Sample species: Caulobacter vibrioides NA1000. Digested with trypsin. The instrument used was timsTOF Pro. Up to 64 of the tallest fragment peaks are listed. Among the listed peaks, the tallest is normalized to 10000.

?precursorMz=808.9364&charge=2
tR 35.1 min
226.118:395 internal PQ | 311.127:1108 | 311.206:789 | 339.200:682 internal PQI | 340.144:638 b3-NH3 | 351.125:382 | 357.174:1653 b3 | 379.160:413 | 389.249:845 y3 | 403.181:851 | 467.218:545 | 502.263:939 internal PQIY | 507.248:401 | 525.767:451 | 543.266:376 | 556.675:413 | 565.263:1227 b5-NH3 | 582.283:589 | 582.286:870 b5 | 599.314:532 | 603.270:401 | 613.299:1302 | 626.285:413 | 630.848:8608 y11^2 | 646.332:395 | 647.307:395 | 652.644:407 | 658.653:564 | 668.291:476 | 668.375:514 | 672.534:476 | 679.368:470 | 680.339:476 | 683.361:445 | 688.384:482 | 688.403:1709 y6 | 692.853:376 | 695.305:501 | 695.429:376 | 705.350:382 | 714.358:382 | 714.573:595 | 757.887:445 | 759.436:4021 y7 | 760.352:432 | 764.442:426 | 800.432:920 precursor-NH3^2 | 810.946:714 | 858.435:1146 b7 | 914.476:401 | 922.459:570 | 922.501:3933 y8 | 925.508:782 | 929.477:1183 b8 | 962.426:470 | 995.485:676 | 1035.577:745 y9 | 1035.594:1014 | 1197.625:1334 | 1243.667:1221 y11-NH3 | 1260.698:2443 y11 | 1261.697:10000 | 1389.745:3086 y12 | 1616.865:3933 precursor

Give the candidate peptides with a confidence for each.
LNEPQIYAPTTLTR (confidence 99%)